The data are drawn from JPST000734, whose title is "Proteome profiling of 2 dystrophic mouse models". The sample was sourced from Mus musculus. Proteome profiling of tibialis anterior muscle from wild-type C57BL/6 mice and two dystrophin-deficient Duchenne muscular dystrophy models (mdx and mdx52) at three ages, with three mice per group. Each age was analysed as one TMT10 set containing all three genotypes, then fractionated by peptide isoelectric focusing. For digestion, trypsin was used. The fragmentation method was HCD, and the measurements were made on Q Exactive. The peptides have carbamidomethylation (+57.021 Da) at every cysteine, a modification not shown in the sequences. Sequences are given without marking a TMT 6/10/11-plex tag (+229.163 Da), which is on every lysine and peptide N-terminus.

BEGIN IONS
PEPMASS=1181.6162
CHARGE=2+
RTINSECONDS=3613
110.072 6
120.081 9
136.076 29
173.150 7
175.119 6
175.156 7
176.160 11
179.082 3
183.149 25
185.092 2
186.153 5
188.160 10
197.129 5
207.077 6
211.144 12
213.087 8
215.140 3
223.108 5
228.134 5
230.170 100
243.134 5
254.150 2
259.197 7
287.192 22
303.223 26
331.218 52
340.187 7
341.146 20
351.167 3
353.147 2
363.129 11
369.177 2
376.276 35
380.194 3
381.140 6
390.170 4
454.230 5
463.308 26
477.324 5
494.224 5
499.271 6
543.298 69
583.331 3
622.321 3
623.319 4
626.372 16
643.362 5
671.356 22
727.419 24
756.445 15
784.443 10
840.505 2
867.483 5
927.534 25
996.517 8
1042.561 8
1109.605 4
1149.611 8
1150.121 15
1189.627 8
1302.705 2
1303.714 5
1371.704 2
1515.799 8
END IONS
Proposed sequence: TPDQIM[Oxidation]ELFDSITYSK (prob. 99%)
Modifications: oxidation on M6
Formula: C100[13C]8H170N20[15N]2O34S
Calculated monoisotopic mass: 2361.2180 Da
Precursor mass error: -0.0 ppm
Intensity explained: 74%
Backbone bonds with an ion: 13 of 15
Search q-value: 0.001
Protein: Aminopeptidase N (Anpep, P97449)
Location: 463-478
Precursor neutral mass: 2361.218 Da
Order not shown by the fragments: P2-D3, M6-E7
Peak assignments: 376.276 [y_1 +K], 463.308 [y_2 +S], 626.372 [y_3 +Y], 727.419 [y_4 +T], 840.505 [y_5 +I], 927.534 [y_6 +S], 1042.561 [y_7 +D], 1189.627 [y_8 +F], 1302.705 [y_9 +L], 331.218 [b_1 +T], 543.298 [b_3 +PD], 671.356 [b_4 +Q], 784.443 [b_5 +I], 867.483 [b_6-CH4SO], 996.517 [b_7-CH4SO], 1109.605 [b_8-CH4SO], 1371.704 [b_10-CH4SO], 303.223 [a_1], 643.362 [a_4], 756.445 [a_5], 1149.611 [precursor-CH4SO^2], 185.092 [int(PD-CO)], 197.129 [int(IT-H2O)], 213.087 [int(PD)], 215.140 [int(IT)], 243.134 [int(EL)], 341.146 [int(PDQ)], 390.170 [int(IM[Oxidation]E)], 454.230 [int(PDQI)], 120.081 [immonium F], 136.076 [immonium Y], 230.170 [tag ion], 1150.121 [precursor-CH4SO^2 isotope]